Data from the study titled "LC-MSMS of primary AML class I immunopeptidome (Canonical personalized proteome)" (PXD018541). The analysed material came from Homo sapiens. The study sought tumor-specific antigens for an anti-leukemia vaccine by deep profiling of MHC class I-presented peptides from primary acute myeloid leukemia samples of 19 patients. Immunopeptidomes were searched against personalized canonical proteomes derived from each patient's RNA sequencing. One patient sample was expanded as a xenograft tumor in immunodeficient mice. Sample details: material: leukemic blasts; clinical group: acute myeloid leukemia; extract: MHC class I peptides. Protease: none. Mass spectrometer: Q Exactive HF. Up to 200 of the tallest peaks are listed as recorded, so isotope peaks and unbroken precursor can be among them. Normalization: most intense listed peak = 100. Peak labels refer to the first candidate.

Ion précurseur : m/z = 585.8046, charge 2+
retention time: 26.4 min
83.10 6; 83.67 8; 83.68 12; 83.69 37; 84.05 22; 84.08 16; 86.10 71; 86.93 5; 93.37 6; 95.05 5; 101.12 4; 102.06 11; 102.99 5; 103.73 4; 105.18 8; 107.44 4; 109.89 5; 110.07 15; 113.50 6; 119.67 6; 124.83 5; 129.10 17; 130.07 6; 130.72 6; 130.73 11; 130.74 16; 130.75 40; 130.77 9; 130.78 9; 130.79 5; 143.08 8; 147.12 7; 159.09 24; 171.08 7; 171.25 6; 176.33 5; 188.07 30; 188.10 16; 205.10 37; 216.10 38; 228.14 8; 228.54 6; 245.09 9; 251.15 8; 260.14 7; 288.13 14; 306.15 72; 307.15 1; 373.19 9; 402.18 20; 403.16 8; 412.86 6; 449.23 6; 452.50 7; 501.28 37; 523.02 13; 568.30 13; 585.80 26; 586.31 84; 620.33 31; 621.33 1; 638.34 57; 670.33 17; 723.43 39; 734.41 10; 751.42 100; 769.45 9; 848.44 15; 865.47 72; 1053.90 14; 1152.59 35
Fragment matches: {"205.10": "y1", "306.15": "y2", "670.33": "y5", "373.19": "b3", "501.28": "b4", "638.34": "b5", "751.42": "b6", "865.47": "b7", "288.13": "y2-18", "402.18": "y3-18", "403.16": "y3-17", "620.33": "b5-18", "848.44": "b7-17", "102.06": "a1", "723.43": "a6", "585.80": "p(2+)", "188.10": "internal NT-28", "216.10": "internal NT", "228.14": "internal IN", "251.15": "internal HI", "84.05": "imm(E-18)", "84.08": "imm(K-17)", "86.10": "imm(L/I)", "110.07": "imm(H)", "159.09": "imm(W)", "307.15": "y2 isotope"}
Top hit: ESRKHINTW [99%]
Mass error: +0.4 ppm
Share of listed intensity explained: 60%
Cleavages seen: 6 of 8
Protein: Serpin B9 (SERPINB9, P50453)
Location: 127-135
Precursor neutral mass: 1169.595 Da